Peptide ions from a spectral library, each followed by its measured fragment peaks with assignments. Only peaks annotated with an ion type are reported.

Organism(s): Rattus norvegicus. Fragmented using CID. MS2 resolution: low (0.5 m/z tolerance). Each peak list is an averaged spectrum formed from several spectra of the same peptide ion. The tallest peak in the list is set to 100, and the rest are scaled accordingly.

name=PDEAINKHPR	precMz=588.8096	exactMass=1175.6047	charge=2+
213.20	6 "b2"
272.20	33 "y2"
342.10	9 "b3"
409.30	99 "y3"
410.30	16 "y3 isotope"
413.10	16 "b4"
418.40	8 "y7++"
483.00	100 "y8++"
498.30	11 "a5"
526.20	15 "b5"
531.50	7 "y9-H2O++"
537.30	14 "y4"
540.50	14 "y9++"
579.60	50 "precursor-H2O++"
623.20	9 "b6-NH3"
640.30	8 "b6"
651.40	38 "y5"
652.40	11 "y5 isotope"
764.50	18 "y6"
765.50	7 "y6 isotope"
768.30	47 "b7"
769.40	16 "b7 isotope"
835.50	16 "y7"
836.60	6 "y7 isotope"
887.40	37 "b8-H2O"
964.50	6 "y8"
Estimated confidence: near certain

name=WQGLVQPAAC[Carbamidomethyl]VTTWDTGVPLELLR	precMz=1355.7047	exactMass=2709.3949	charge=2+
695.40	7 "b6-NH3"
712.40	8 "b6"
740.50	100 "y6"
741.50	30 "y6 isotope"
896.50	16 "y8"
997.60	42 "y9"
998.60	17 "y9 isotope"
1112.60	38 "y10"
1113.60	17 "y10 isotope"
1198.80	11 "y22++"
1210.50	9 "b11"
1298.60	23 "y11"
1299.60	13 "y11 isotope"
1311.60	13 "b12"
1312.70	6 "b12 isotope"
1399.70	17 "y12"
1400.70	10 "y12 isotope"
1500.70	27 "y13"
1501.70	19 "y13 isotope"
1598.60	9 "b14"
1599.70	17 "y14"
1600.80	10 "y14 isotope"
1713.60	14 "b15"
1714.70	12 "b15 isotope"
1759.80	21 "y15"
1760.80	17 "y15 isotope"
1830.90	15 "y16"
1831.90	10 "y16 isotope"
1952.80	12 "b18-H2O"
1970.80	32 "b18"
1971.80	30 "b18 isotope"
1998.90	87 "y18"
1999.80	50 "y18 isotope"
Estimated confidence: near certain

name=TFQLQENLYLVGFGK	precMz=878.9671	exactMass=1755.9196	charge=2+
408.30	100 "y4"
507.30	37 "y5"
620.40	44 "y6"
755.10	47 "y13++"
783.40	46 "y7"
784.40	18 "y7 isotope"
843.30	20 "b7-H2O"
844.20	29 "b7-NH3"
861.40	40 "b7"
957.40	19 "b8-NH3"
974.40	21 "b8"
1010.50	30 "y9"
1120.50	23 "b9-NH3"
1137.60	20 "b9"
1139.60	50 "y10"
1140.60	23 "y10 isotope"
1250.50	27 "b10"
1267.50	37 "y11"
1268.50	21 "y11 isotope"
1331.50	23 "b11-H2O"
1349.50	82 "b11"
1350.50	48 "b11 isotope"
1380.60	26 "y12"
1381.60	18 "y12 isotope"
1553.60	30 "b13"
1554.60	21 "b13 isotope"
Estimated confidence: near certain

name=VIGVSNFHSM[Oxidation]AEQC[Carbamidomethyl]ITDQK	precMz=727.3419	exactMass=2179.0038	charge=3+
656.70	2 "y17+++"
694.70	3 "y18+++"
709.10	3 "b13++"
717.60	2 "b7"
863.00	2 "y14++"
906.60	21 "y15++"
953.30	3 "b17++"
956.10	3 "y16++"
984.60	100 "y17++"
Estimated confidence: near certain

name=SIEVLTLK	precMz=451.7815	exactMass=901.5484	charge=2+
173.10	24 "a2"
201.00	19 "b2"
330.10	3 "b3"
361.20	6 "y3"
429.10	3 "b4"
474.40	4 "y4"
542.30	3 "b5"
573.40	11 "y5"
574.50	2 "y5 isotope"
702.40	100 "y6"
703.50	18 "y6 isotope"
Estimated confidence: near certain

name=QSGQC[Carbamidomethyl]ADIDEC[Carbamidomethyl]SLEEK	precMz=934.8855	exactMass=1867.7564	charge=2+
384.20	8 "b4-NH3"
405.20	8 "y3"
544.10	21 "b5-NH3"
605.40	12 "y5"
615.20	15 "b6-NH3"
729.30	16 "b7-H2O"
730.20	38 "b7-NH3"
731.30	8 "b7-NH3 isotope"
747.20	8 "b7"
765.30	26 "y6"
766.40	8 "y6 isotope"
827.30	10 "y14++"
843.30	29 "b8-NH3"
844.30	11 "b8-NH3 isotope"
860.30	9 "b8"
894.40	38 "y7"
895.40	15 "y7 isotope"
926.00	47 "precursor-H2O++"
957.30	16 "b9-H2O"
1009.40	100 "y8"
1010.40	42 "y8 isotope"
1122.50	37 "y9"
1123.50	19 "y9 isotope"
1237.40	50 "y10"
1238.50	26 "y10 isotope"
1308.50	22 "y11"
1309.50	15 "y11 isotope"
1468.50	15 "y12"
1469.50	10 "y12 isotope"
1575.60	9 "b14-H2O"
1576.50	9 "b14-H2O isotope"
Estimated confidence: near certain